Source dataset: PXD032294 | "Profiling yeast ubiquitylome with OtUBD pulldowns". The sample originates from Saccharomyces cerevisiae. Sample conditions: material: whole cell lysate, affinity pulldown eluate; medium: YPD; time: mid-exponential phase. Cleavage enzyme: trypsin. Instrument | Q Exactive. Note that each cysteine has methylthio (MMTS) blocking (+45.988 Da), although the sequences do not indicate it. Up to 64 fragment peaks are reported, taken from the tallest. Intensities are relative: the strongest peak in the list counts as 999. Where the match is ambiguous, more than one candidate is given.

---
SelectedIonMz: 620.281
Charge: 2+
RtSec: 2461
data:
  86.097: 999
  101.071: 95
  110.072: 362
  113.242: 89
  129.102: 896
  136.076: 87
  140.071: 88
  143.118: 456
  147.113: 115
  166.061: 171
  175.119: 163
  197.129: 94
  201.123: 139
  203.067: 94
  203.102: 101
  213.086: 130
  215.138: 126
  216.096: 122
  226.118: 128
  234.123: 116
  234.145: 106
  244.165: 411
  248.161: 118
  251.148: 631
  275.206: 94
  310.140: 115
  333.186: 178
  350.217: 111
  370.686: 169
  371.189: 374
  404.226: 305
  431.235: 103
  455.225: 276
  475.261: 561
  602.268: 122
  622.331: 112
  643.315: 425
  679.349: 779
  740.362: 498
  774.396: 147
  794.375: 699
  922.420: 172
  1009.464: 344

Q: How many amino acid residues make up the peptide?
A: Length: 12 residues.

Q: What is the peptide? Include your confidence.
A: ETSQDGFAAASR - 0.99

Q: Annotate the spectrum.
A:
m/z 101.071: Q immonium
m/z 175.119: y1
m/z 203.102: a2
m/z 213.086: b2-H2O
m/z 333.186: y3
m/z 404.226: y4
m/z 475.261: y5
m/z 622.331: y6
m/z 679.349: y7
m/z 794.375: y8
m/z 1009.464: y10

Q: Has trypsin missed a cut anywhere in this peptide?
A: No, none.

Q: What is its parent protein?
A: Polyphosphatidylinositol phosphatase INP52 (INP52, P50942), residues 399 to 410.

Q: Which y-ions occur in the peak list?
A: y1, y3, y4, y5, y6, y7, y8 and y10.